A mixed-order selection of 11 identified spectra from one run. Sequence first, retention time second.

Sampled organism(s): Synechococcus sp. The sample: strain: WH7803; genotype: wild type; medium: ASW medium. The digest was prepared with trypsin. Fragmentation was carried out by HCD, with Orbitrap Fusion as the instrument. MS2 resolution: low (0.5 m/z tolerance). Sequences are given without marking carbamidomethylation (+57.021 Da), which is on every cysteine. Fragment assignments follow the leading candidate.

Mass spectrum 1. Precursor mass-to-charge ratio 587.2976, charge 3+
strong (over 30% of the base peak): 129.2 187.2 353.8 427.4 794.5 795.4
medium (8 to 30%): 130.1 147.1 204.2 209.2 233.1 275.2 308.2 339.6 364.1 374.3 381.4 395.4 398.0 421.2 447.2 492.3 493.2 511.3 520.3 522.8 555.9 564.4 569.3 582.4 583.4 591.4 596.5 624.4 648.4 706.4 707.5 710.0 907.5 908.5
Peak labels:
m/z 147.1: y1 +K
m/z 204.2: y2 +G
m/z 275.2: y3 +A
m/z 374.3: y4 +V
m/z 511.3: y5 +H
m/z 582.4: y6 +A
m/z 794.5: y8 +PD
m/z 907.5: y9 +I
m/z 596.5: y11++ +HM(+15.99)
m/z 569.3: b5
m/z 706.4: b6 +H
m/z 353.8: b6++
m/z 427.4: b7++ +M(+15.99)
m/z 129.2: y1-H2O
m/z 564.4: y6-H2O
m/z 187.2: a2
m/z 398.0: y8++ or y11+++
m/z 707.5: b6 13C
m/z 795.4: y8 13C
Possible sequences:
#1 DVKPEHM(+15.99)IPDAHVAGK	confident, 99%
RT: 28.7 min

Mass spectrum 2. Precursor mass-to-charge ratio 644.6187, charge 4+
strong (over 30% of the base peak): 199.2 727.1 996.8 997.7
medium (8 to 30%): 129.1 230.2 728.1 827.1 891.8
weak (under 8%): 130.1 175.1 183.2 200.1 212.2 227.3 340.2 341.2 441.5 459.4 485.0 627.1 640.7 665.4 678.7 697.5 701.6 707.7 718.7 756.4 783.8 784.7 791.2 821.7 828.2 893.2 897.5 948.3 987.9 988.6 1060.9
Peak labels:
m/z 175.1: y1 +R
m/z 459.4: y4 +NIG
m/z 230.2: y4++
m/z 756.4: y7 +LAI
m/z 678.7: y13++
m/z 727.1: y14++ +P
m/z 827.1: y16++ +AE
m/z 891.8: y17++ +E
m/z 948.3: y18++ +L
m/z 996.8: y19++ +P
m/z 1060.9: y20++ +K
m/z 227.3: b2 +LI
m/z 199.2: a2
Possible sequences:
#1 LIGATKPLEAEPGTIRGDLAINIGR	confident, 99%
RT: 43.4 min

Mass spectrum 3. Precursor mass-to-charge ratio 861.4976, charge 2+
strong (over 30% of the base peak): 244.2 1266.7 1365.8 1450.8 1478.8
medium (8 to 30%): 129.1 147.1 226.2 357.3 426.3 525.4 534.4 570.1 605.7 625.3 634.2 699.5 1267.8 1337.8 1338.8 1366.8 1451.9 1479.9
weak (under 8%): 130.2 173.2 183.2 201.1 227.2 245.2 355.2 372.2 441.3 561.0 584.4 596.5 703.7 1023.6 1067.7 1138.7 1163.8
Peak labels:
m/z 147.1: y1 +K
m/z 244.2: y2 +P
m/z 357.3: y3 +L
m/z 584.4: y6 +AGV
m/z 1023.6: y11
m/z 201.1: b2 +SL
m/z 699.5: b6
m/z 1067.7: b10
m/z 534.4: b10++
m/z 1138.7: b11 +A
m/z 570.1: b11++
m/z 1266.7: b13 +AG
m/z 634.2: b13++
m/z 1365.8: b14 +V
m/z 1478.8: b15 +L
m/z 129.1: y1-H2O
m/z 226.2: y2-H2O
m/z 183.2: b2-H2O
m/z 426.3: b4-H2O
m/z 173.2: a2
m/z 1337.8: a14
m/z 1450.8: a15
m/z 525.4: b5-H2O or b10-H2O++
m/z 1267.8: b13 13C
m/z 1366.8: b14 13C
m/z 1479.9: b15 13C
Possible sequences:
#1 SLDQVRPISAAAGVLPK	confident, 99%
RT: 41.9 min

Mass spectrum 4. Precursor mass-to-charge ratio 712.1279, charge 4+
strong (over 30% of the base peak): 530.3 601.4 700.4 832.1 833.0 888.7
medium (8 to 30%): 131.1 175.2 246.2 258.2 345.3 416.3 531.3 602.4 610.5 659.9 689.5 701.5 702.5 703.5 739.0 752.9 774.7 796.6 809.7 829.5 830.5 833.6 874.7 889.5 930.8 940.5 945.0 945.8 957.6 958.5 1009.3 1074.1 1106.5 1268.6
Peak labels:
m/z 175.2: y1 +R
m/z 246.2: y2 +A
m/z 345.3: y3 +V
m/z 416.3: y4 +A
m/z 530.3: y5 +N
m/z 601.4: y6 +A
m/z 700.4: y7 +V
m/z 829.5: y8 +E
m/z 957.6: y9 +Q
m/z 874.7: y17++
m/z 1268.6: b13
m/z 703.5: b14++ +H
m/z 739.0: b15++ +A
m/z 774.7: b16++ +A
m/z 832.1: b17++ +D
m/z 888.7: b18++ +L
m/z 945.0: b19++ +I
m/z 1009.3: b20++ +Q
m/z 940.5: y9-NH3
m/z 131.1: a2
m/z 531.3: y5 13C
m/z 602.4: y6 13C
m/z 701.5: y7 13C
m/z 830.5: y8 13C
m/z 958.5: y9 13C
Possible sequences:
#1 GTGEVLGAHIYGLHAADLIQEVANAVAR	confident, 99%
RT: 53.9 min

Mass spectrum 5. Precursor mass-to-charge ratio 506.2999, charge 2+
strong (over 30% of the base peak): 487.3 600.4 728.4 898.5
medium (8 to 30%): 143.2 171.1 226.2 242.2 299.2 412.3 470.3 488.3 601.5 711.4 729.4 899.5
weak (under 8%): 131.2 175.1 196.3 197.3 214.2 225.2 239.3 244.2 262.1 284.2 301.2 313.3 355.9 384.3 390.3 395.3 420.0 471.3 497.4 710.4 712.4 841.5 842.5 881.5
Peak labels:
m/z 175.1: y1 +R
m/z 262.1: y2 +S
m/z 390.3: y3 +Q
m/z 487.3: y4 +P
m/z 600.4: y5 +I
m/z 728.4: y6 +Q
m/z 841.5: y7 +I
m/z 898.5: y8 +G
m/z 171.1: b2 +IG
m/z 284.2: b3 +I
m/z 412.3: b4 +Q
m/z 470.3: y4-NH3
m/z 710.4: y6-H2O
m/z 711.4: y6-NH3
m/z 881.5: y8-NH3
m/z 395.3: b4-NH3
m/z 143.2: a2
m/z 384.3: a4
m/z 471.3: y4-NH3 13C
m/z 488.3: y4 13C
m/z 601.5: y5 13C
m/z 712.4: y6-NH3 13C
m/z 729.4: y6 13C
m/z 842.5: y7 13C
m/z 899.5: y8 13C
Possible sequences:
#1 IGIQIPQSR	confident, 99%
RT: 38.8 min

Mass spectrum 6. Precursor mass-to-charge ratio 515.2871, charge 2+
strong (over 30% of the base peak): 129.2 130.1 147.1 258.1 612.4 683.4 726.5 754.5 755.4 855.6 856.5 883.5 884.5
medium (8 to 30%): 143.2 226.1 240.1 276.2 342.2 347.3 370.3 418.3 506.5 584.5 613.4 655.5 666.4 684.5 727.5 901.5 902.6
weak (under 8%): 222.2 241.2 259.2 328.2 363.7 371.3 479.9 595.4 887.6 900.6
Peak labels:
m/z 147.1: y1 +K
m/z 276.2: y2 +E
m/z 347.3: y3 +A
m/z 418.3: y4 +A
m/z 887.6: y8
m/z 479.9: y9++ +A
m/z 143.2: b2 +AA
m/z 370.3: b4 +AR
m/z 612.4: b6 +LE
m/z 683.4: b7 +A
m/z 754.5: b8 +A
m/z 883.5: b9 +E
m/z 129.2: y1-H2O
m/z 595.4: b6-NH3
m/z 666.4: b7-NH3
m/z 342.2: a4
m/z 506.5: prec-H2O++
m/z 613.4: b6 13C
m/z 684.5: b7 13C
m/z 755.4: b8 13C
m/z 884.5: b9 13C
Possible sequences:
#1 AAARLEAAEK	confident, 99%
RT: 25.6 min

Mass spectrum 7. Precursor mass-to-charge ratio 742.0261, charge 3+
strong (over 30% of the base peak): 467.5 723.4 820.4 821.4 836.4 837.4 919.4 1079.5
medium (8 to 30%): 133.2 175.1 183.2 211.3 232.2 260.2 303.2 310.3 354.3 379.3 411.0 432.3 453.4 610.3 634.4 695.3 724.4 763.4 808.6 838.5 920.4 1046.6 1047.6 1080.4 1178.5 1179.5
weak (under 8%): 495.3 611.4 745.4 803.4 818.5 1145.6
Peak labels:
m/z 175.1: y1 +R
m/z 303.2: y2 +Q
m/z 432.3: y3 +E
m/z 634.4: y5 +SD
m/z 763.4: y6 +E
m/z 820.4: y7 +G
m/z 411.0: y7++
m/z 919.4: y8 +V
m/z 1079.5: y9 +C
m/z 1178.5: y10 +V
m/z 495.3: b5
m/z 610.3: b6 +D
m/z 723.4: b7 +L
m/z 836.4: b8 +I
m/z 467.5: b9++ +P
m/z 1046.6: b10 +I
m/z 1145.6: b11 +V
m/z 745.4: y6-H2O
m/z 803.4: y7-NH3
m/z 818.5: b8-H2O
m/z 611.4: b6 13C
m/z 724.4: b7 13C
m/z 821.4: y7 13C
m/z 837.4: b8 13C
m/z 920.4: y8 13C
m/z 1047.6: b10 13C
m/z 1080.4: y9 13C
m/z 1179.5: y10 13C
Possible sequences:
#1 SAQAHDLIPIVCVGESDEQR	confident, 99%
RT: 43.0 min

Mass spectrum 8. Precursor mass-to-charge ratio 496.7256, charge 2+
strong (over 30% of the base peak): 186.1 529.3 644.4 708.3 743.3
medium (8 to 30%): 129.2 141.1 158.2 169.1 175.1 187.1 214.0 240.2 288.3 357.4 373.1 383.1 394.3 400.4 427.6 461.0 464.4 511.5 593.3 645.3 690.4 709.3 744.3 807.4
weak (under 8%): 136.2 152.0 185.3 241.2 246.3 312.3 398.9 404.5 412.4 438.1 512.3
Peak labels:
m/z 175.1: y1 +R
m/z 246.3: y2 +A
m/z 464.4: y4 +AM(+15.99)
m/z 593.3: y5 +E
m/z 708.3: y6 +D
m/z 807.4: y7 +V
m/z 404.5: y7++
m/z 186.1: b2 +AN
m/z 529.3: b5 +VDE
m/z 288.3: y5-H2O++
m/z 169.1: b2-NH3
m/z 383.1: b4-NH3
m/z 158.2: a2 or y1-NH3
m/z 709.3: y6 13C
Possible sequences:
#1 ANVDEAM(+15.99)AR	confident, 99%
RT: 25.3 min

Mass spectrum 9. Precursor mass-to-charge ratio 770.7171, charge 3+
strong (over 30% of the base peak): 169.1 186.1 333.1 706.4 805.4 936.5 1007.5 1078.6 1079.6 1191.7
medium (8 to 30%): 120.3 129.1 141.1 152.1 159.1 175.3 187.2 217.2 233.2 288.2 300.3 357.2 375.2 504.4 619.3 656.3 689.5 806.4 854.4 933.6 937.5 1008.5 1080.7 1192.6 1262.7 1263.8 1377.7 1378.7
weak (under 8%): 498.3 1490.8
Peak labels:
m/z 175.3: y1 +R
m/z 152.1: y2++ +K
m/z 619.3: y5 +DSN
m/z 706.4: y6 +S
m/z 805.4: y7 +V
m/z 936.5: y8 +M
m/z 1007.5: y9 +A
m/z 1078.6: y10 +A
m/z 1191.7: y11 +L
m/z 1262.7: y12 +A
m/z 1377.7: y13 +D
m/z 689.5: y13++
m/z 1490.8: y14 +I
m/z 854.4: y16++ +SE
m/z 186.1: b2 +GQ
m/z 333.1: b3 +F
m/z 169.1: b2-NH3
m/z 504.4: y4 or y9++
m/z 120.3: immonium F
m/z 806.4: y7 13C
m/z 937.5: y8 13C
m/z 1008.5: y9 13C
m/z 1079.6: y10 13C
m/z 1192.6: y11 13C
m/z 1263.8: y12 13C
m/z 1378.7: y13 13C
Possible sequences:
#1 GQFISASEIDALAAMVSDSNKR	confident, 99%
RT: 53.8 min

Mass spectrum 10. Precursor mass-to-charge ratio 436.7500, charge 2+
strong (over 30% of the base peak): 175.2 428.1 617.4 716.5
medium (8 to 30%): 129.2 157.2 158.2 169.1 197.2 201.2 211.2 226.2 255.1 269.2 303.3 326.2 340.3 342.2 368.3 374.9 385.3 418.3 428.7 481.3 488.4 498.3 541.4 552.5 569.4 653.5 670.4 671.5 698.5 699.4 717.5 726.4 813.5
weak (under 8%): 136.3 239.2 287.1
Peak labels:
m/z 175.2: y1 +R
m/z 488.4: y4 +IAE
m/z 617.4: y5 +E
m/z 716.5: y6 +V
m/z 385.3: b3 +RVE
m/z 498.3: b4 +I
m/z 569.4: b5 +A
m/z 698.5: b6 +E
m/z 157.2: y1-H2O
m/z 158.2: y1-NH3
m/z 287.1: y2-NH3
m/z 239.2: b2-NH3
m/z 368.3: b3-NH3
m/z 481.3: b4-NH3
m/z 552.5: b5-NH3
m/z 129.2: a1
m/z 541.4: a5
m/z 670.4: a6
m/z 428.1: prec-H2O++
m/z 717.5: y6 13C
Possible sequences:
#1 RVEIAER	confident, 99%
RT: 26.5 min

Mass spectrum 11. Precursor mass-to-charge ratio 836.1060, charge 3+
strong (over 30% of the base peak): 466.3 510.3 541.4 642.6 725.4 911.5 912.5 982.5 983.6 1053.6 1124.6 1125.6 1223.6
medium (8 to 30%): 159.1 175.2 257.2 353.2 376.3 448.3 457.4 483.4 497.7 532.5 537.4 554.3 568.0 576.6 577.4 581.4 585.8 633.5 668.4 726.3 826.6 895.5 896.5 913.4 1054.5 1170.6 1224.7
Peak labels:
m/z 175.2: y1 +R
m/z 510.3: y4 +STF
m/z 581.4: y5 +A
m/z 668.4: y6 +S
m/z 725.4: y7 +G
m/z 911.5: y8 +W
m/z 982.5: y9 +A
m/z 1053.6: y10 +A
m/z 1124.6: y11 +A
m/z 1223.6: y12 +V
m/z 257.2: b2 +QQ
m/z 483.4: b4 +IL
m/z 554.3: b5 +A
m/z 826.6: b8 +SGQ
m/z 457.4: b9++ +S
m/z 1170.6: b12 +VSA
m/z 585.8: b12++
m/z 642.6: b13++ +L
m/z 353.2: b3-NH3
m/z 466.3: b4-NH3
m/z 537.4: b5-NH3
m/z 895.5: b9-H2O
m/z 633.5: b13-H2O++
m/z 159.1: immonium W
m/z 726.3: y7 13C
m/z 912.5: y8 13C
m/z 983.6: y9 13C
m/z 1054.5: y10 13C
m/z 1224.7: y12 13C
Possible sequences:
#1 QQILASGQSVSALVAAAWGSASTFR	confident, 99%
RT: 57.0 min